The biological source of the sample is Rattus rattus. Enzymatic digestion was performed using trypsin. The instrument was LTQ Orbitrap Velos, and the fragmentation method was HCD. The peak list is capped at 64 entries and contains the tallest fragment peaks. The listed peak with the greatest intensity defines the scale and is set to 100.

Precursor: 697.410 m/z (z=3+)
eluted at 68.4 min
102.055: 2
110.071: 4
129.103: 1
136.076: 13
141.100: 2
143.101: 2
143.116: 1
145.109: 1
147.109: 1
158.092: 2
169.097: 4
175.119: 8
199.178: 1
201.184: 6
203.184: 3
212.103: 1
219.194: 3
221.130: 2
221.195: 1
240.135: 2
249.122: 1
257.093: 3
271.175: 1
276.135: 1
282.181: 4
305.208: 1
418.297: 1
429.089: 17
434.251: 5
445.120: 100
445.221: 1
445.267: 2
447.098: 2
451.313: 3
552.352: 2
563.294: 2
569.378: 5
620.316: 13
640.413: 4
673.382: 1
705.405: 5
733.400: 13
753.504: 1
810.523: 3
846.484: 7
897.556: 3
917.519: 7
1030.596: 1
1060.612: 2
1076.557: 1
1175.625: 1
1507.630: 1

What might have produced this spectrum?
(+304.21)-EEGILALYSGIAPALLR - very high, 99%

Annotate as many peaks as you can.
175.119 = y1 | 569.378 = y5 | 640.413 = y6 | 753.504 = y7 | 810.523 = y8 | 897.556 = y9 | 1060.612 = y10 | 434.251 = b1 | 563.294 = b2 | 620.316 = b3 | 733.400 = b4 | 846.484 = b5 | 917.519 = b6 | 1030.596 = b7 | 158.092 = y1-NH3 | 271.175 = y2-NH3 | 552.352 = y5-NH3 | 705.405 = a4 | 240.135 = APA internal | 282.181 = IAP internal | 102.055 = imm(E) | 136.076 = imm(Y) | 305.208 = whole tag

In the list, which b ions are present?
b1, b2, b3, b4, b5, b6 and b7.

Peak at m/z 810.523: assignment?
Peak at m/z 810.523, assigned y8: the last 8 residues (GIAPALLR), charge 1+.

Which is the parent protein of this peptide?
Solute carrier family 25 member 14 (Slc25a14, A0A8I6A296, Rattus norvegicus), residues 116 to 132.